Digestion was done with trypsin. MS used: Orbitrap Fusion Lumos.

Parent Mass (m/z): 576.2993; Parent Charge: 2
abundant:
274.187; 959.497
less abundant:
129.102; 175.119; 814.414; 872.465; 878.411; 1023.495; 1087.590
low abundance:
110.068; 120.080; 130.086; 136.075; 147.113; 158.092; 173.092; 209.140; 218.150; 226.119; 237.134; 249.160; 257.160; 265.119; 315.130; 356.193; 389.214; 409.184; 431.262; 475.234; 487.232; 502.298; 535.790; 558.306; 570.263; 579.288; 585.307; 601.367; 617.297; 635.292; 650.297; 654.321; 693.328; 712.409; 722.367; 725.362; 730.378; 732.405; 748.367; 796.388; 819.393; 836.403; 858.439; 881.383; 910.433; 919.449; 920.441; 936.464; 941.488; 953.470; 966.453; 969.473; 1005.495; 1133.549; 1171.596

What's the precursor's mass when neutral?
1150.584 Da, where the mass equals 2 times (m/z − 1.00728).

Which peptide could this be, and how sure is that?
#1 KSGM(+15.99)MVIDVR (confidence 0.95)

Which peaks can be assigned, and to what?
274.187 is y2 | 959.497 is y9-CH4SO | 814.414 is b8-CH4SO | 872.465 is y8-CH4SO | 878.411 is b8 | 175.119 is y1 | 1023.495 is y9 | 732.405 is y6 | 601.367 is y5 | 936.464 is y8 | 487.232 is b5-CH4SO | 389.214 is y3 | 502.298 is y4 | 257.160 is y2-NH3 | 356.193 is b4-CH4SO | 650.297 is b6 | 158.092 is y1-NH3
Apparently also in the isolation window: HVGDLGNITADDKGNAK/3 at m/z 575.62, with 147.113 is y1 | 218.150 is y2 | 237.134 is b2 | 409.184 is b4 | 579.288 is b6 | 693.328 is b7 | 919.449 is y9